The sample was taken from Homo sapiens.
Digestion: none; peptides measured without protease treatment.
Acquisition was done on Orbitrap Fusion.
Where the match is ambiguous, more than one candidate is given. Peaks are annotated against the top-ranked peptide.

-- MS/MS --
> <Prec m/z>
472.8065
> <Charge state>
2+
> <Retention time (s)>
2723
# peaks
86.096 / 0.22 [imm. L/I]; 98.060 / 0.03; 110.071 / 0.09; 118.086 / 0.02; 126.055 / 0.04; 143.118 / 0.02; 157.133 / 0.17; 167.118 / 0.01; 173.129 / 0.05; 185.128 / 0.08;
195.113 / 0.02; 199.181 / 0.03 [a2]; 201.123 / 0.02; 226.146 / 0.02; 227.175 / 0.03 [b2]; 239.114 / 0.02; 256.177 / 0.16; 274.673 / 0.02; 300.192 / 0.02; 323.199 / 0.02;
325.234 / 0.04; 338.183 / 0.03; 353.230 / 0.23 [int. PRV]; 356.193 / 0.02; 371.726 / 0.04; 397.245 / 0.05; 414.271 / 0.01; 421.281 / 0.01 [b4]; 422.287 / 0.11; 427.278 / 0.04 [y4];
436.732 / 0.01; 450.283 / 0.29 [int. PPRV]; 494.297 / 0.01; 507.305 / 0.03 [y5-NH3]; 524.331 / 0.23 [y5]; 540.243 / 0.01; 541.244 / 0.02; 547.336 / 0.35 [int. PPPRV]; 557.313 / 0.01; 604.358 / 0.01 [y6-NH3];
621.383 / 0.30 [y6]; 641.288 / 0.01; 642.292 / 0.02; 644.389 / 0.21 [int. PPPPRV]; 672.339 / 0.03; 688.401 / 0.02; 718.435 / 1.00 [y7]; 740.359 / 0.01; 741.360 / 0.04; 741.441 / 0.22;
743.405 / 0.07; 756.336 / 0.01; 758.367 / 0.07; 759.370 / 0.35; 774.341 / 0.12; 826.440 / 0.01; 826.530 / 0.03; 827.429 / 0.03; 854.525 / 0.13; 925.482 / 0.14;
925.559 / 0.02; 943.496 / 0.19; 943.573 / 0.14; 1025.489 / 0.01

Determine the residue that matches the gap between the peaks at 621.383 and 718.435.
The residue mass of proline (P) is 97.053, which matches the gap of 97.052.

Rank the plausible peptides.
#1 LLPPPPRVG-[Amidated] - firm, 99%

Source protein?
Integrin alpha-5 (ITGA5, P08648), residues 32 to 40.

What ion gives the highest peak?
For m/z 718.435, the assignment is y7: the last 7 residues (PPPPRVG), charge 1+.

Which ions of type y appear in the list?
y4, y5, y6 and y7.